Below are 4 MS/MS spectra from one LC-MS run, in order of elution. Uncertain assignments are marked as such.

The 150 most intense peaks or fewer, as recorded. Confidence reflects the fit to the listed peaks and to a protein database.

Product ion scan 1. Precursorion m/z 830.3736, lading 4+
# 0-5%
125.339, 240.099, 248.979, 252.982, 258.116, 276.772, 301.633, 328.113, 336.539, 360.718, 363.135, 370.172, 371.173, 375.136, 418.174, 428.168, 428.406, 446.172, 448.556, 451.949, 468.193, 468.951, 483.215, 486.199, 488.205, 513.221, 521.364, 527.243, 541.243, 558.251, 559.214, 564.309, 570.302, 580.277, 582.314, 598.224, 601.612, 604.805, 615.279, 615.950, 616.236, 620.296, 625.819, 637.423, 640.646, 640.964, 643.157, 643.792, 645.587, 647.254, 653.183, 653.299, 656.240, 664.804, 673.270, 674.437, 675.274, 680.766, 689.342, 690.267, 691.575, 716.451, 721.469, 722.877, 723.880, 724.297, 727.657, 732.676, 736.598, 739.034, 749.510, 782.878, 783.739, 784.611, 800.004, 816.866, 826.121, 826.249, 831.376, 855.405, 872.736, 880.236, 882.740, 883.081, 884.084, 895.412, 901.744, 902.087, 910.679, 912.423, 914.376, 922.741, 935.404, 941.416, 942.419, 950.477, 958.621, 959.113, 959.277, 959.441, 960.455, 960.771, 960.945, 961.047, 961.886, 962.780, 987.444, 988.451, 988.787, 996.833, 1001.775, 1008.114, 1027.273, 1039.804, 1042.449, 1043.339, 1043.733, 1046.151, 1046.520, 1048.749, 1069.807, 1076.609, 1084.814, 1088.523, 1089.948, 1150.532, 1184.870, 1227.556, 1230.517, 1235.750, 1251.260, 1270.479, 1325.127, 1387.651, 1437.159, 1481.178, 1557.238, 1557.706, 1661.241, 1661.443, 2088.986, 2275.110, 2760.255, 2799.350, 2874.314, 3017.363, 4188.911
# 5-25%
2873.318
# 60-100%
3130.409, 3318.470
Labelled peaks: 418.174 is a5, 428.168 is b5-H2O, 446.172 is b5, 559.214 is b6, 570.302 is y6, 598.224 is b7-H2O, 616.236 is b7, 625.819 is y13++, 673.270 is b8, 782.878 is y16++, 826.121 is parent-NH3++++, 882.740 is y28+++, 883.081 is y28+++ isotope, 901.744 is y29+++, 950.477 is y10, 961.886 is b22-NH3++, 987.444 is y32+++, 1230.517 is b14, 1437.159 is y31++, 1557.706 is y34++, 2088.986 is y22, 2760.255 is y30, 2873.318 is y31, 2874.314 is y31 isotope, 3017.363 is y33, 3318.470 is parent
Plausible peptides:
1. GM(+15.99)PGSP(+15.99)GGP(+15.99)GSDGKP(+15.99)GPP(+15.99)GSQGESGRP(+15.99)GP(+15.99)PGPSGPR - very low
2. GM(+15.99)PGSP(+15.99)GGP(+15.99)GSDGKP(+15.99)GP(+15.99)PGSQGESGRP(+15.99)GPP(+15.99)GPSGPR - very low
The site of the modification is ambiguous.

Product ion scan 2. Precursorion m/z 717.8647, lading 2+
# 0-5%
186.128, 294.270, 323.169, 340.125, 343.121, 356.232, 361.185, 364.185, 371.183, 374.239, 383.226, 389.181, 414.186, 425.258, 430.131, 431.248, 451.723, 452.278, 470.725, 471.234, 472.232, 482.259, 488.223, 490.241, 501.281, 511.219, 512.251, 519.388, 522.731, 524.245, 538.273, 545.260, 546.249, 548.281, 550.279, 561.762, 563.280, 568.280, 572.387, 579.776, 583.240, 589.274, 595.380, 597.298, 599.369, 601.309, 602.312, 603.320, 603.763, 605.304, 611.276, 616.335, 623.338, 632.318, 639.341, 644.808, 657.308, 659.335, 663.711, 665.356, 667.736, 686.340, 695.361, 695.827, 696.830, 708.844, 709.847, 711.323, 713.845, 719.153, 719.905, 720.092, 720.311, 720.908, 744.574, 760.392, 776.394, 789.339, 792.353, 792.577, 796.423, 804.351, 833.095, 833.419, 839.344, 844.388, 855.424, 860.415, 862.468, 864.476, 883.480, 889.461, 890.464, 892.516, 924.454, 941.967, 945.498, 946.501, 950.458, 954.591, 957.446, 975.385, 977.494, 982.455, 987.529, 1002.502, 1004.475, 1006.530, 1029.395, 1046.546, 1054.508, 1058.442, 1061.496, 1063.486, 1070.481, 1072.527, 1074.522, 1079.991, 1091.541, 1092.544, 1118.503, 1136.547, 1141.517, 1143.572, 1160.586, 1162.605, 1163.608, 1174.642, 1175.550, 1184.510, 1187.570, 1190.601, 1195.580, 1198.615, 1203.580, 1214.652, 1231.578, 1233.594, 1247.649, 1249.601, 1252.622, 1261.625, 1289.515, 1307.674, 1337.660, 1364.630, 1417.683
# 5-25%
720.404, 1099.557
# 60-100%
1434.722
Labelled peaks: 356.232 is y3-H2O, 374.239 is y3, 472.232 is y4-NH3, 522.731 is b9-NH3++, 546.249 is b5, 644.808 is b11++, 659.335 is b6, 760.392 is b7, 776.394 is y6, 889.461 is y7, 890.464 is y7 isotope, 1061.496 is b9, 1074.522 is y9-NH3, 1091.541 is y9, 1092.544 is y9 isotope, 1175.550 is b10, 1231.578 is y11-H2O, 1249.601 is y11, 1434.722 is parent
Plausible peptides:
1. K(+57.02)SASDLTWDNLK - very low
2. PYQYPALTPEQK - very low
3. (+57.02)-KSASDLTWDNLK - very low

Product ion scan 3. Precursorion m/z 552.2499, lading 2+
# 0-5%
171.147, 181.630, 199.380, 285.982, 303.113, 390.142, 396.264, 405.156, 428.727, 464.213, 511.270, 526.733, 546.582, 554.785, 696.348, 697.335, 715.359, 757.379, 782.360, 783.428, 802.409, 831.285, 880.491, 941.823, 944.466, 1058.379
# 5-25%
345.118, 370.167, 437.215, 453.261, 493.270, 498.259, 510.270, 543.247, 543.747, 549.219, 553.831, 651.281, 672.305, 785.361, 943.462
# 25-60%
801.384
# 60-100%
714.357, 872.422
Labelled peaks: 303.113 is b3, 390.142 is b4, 510.270 is y4, 511.270 is y4 isotope, 543.247 is parent-H2O++, 543.747 is parent-NH3++, 696.348 is y6-H2O, 697.335 is y6-NH3, 714.357 is y6, 715.359 is y6 isotope, 801.384 is y7, 872.422 is y8, 943.462 is y9, 944.466 is y9 isotope
Plausible peptides:
1. C(+57.02)AASGFTFSR - high
Matched intensity: 71%
Bonds covered: 5 of 9
Residues whose order the peaks leave open: G5-F6, T7-R10

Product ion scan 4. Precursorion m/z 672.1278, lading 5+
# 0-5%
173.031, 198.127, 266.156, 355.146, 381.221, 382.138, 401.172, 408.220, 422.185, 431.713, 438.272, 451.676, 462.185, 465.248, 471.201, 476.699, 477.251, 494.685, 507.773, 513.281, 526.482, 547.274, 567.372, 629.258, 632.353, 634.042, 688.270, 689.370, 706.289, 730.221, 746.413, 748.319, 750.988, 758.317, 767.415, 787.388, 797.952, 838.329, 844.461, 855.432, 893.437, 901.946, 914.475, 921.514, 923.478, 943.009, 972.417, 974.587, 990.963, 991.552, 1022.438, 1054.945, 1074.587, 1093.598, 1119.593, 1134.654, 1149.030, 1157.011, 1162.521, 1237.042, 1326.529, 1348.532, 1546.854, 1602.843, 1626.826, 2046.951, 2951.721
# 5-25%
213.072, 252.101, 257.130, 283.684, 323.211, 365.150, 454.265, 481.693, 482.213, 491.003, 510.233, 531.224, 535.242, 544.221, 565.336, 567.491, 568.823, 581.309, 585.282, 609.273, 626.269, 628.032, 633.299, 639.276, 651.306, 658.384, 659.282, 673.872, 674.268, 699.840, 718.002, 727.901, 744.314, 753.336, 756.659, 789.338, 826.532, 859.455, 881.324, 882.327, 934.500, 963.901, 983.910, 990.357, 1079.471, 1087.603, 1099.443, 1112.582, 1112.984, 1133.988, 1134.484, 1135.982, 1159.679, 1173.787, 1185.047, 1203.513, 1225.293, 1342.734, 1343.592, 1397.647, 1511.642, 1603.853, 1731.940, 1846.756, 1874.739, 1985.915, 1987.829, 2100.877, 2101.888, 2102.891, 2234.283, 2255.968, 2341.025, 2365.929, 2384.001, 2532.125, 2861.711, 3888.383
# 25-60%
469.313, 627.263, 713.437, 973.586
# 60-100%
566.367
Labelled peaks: 283.684 is y5++, 355.146 is C(+57.02)PP internal, 365.150 is b6++, 469.313 is y4, 544.221 is b9++, 566.367 is y5, 567.372 is y5 isotope, 713.437 is y6, 826.532 is y7, 973.586 is y8, 974.587 is y8 isotope, 990.357 is b8, 1022.438 is b18++, 1133.988 is b21-H2O++, 1134.484 is b21-NH3++, 1159.679 is y10, 2100.877 is b19, 2101.888 is b19 isotope, 2102.891 is b19 2nd isotope, 2384.001 is b22
Plausible peptides:
1. SC(+57.02)DKTHTC(+57.02)PPC(+57.02)PAPELLGGPSVFLFPPKPK with a sodium ion in place of a proton (+21.982 Da); the site is not settled - low

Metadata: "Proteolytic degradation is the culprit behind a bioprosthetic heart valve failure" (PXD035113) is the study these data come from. Species of origin: Homo sapiens. The peptides result from digestion with trypsin. MS instrument: maXis.